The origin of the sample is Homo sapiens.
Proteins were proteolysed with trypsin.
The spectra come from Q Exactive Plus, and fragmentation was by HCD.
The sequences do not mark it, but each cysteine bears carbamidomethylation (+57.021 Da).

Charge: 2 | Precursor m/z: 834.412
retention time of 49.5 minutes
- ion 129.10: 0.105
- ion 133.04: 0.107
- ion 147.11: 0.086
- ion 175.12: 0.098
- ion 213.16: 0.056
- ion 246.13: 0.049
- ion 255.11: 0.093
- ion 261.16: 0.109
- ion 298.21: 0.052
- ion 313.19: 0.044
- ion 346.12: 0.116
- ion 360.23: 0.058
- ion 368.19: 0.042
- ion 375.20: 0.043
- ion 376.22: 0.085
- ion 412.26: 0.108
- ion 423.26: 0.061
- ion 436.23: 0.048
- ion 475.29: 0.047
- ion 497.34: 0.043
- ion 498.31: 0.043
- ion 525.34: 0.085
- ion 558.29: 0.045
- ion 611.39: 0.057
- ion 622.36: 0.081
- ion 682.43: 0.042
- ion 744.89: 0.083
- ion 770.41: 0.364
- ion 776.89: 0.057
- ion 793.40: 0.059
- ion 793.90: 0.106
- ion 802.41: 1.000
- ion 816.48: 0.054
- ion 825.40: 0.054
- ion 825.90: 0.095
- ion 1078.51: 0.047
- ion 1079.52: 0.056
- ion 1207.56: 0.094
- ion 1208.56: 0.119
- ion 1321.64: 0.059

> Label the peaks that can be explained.
802.41 -> parent-64^2+, 261.16 -> y3, 129.10 -> y1-18, 825.90 -> parent-17^2+, 255.11 -> b2-17, 147.11 -> y1, 744.89 -> y14-64^2+, 611.39 -> b5, 776.89 -> y14^2+, 825.40 -> parent-18^2+, 375.20 -> y4, 498.31 -> b4, 682.43 -> b6, 368.19 -> b3-17

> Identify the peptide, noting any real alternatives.
DRLLLATM[Oxidation]ESM[Oxidation]NGGK
How sure: 99%

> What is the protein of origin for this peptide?
Aldehyde dehydrogenase 1A1 (ALDH1A1, P00352), residues 99 to 113.

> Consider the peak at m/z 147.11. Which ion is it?
mz=147.11; ion=y1; description=the last residue (K), charge 1+

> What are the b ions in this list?
b4, b5 and b6.

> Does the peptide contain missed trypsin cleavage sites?
Missed after R2; count 1.